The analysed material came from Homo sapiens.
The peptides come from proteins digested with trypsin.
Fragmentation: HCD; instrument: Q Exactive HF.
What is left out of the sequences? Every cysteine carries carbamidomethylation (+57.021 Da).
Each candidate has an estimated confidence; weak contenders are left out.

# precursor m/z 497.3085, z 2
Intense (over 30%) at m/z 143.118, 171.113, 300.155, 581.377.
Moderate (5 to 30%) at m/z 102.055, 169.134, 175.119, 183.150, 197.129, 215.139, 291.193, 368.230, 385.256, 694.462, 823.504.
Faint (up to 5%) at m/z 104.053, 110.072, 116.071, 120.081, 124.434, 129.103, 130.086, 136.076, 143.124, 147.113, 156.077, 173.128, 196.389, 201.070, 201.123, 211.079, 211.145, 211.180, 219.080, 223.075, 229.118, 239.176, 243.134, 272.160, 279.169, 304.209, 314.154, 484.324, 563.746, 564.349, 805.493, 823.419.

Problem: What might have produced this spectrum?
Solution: AVELPVPIR
How sure: very high
Alternatives: none

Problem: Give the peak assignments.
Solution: y5 = 581.377, a2 = 143.118, b2 = 171.113, b3 = 300.155, y7 = 823.504, y3 = 385.256, y3-NH3 = 368.230, y6 = 694.462, internal PV = 197.129, y1 = 175.119, internal PV-CO = 169.134, internal EL-CO = 215.139, Imm-E = 102.055, internal LP-CO = 183.150, y5++ = 291.193, internal EL = 243.134, y7-H2O = 805.493, y4 = 484.324, internal LP = 211.145, internal VE-CO = 201.123, internal VE = 229.118, y5-NH3 = 564.349, a3 = 272.160

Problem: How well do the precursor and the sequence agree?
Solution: From the calculated m/z, 497.3082, an error of +0.6 ppm follows.

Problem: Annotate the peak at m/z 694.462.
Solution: At m/z 694.462 the ion is y6, which denotes the last 6 residues (LPVPIR), charge 1+.

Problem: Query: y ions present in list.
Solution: y1, y3, y4, y5, y6 and y7.